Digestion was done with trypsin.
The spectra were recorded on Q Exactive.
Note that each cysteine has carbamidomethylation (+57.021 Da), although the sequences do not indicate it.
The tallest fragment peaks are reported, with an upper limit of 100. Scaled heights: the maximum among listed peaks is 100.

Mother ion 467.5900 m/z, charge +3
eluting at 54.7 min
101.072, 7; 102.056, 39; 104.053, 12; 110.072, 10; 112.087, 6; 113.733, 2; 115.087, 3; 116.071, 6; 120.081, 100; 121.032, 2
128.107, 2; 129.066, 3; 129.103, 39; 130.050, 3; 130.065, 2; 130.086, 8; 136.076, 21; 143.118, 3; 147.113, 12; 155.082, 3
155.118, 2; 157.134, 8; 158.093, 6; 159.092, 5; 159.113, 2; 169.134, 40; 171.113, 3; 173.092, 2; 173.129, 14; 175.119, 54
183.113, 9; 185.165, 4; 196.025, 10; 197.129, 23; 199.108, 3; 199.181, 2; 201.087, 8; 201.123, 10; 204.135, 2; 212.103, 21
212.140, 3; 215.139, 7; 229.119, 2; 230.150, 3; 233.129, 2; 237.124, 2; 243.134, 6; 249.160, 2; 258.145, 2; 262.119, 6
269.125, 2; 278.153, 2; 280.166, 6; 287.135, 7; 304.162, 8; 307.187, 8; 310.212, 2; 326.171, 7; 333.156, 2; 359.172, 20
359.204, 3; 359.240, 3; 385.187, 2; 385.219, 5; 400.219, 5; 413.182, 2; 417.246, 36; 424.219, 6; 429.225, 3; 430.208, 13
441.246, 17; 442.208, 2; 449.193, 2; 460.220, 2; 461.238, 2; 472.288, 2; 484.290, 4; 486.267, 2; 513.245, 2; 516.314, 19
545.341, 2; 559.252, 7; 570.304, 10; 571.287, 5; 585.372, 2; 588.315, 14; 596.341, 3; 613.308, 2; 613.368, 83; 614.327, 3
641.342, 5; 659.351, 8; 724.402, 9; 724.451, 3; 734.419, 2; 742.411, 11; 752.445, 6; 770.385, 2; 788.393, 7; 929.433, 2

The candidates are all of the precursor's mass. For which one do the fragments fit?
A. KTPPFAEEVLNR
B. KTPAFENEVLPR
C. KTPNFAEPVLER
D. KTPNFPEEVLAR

C, i.e. KTPNFAEPVLER. The b and y ion matches total 2 for A, 5 for B, 12 for C and 5 for D.

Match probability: 99%
Peak identities:
m/z 102.056: E immonium
m/z 112.087: R-17 immonium
m/z 120.081: F immonium
m/z 158.093: y1-17
m/z 169.134: int(PV-28)
m/z 171.113: int(TP-28)
m/z 173.092: int(AE-28)
m/z 175.119: y1
m/z 197.129: int(PV)
m/z 199.108: int(TP)
m/z 201.087: int(AE)
m/z 212.103: int(PN)
m/z 212.140: b2-18
m/z 215.139: int(LE-28)
m/z 230.150: b2
m/z 243.134: int(LE)
m/z 262.119: int(NF)
m/z 287.135: y2-17
m/z 304.162: y2
m/z 307.187: y5^2+
m/z 310.212: int(PVL)
m/z 326.171: int(EPV)
m/z 333.156: int(NFA)
m/z 359.172: int(PNF)
m/z 400.219: y3-17
m/z 417.246: y3
m/z 424.219: b4-17
m/z 430.208: int(PNFA)
m/z 441.246: b4
m/z 460.220: int(TPNF)
m/z 516.314: y4
m/z 559.252: int(PNFAE)
m/z 570.304: b5-18
m/z 571.287: b5-17
m/z 588.315: b5
m/z 596.341: y5-17
m/z 613.368: y5
m/z 641.342: b6-18
m/z 659.351: b6
m/z 724.402: y6-18
m/z 742.411: y6
m/z 770.385: b7-18
m/z 788.393: b7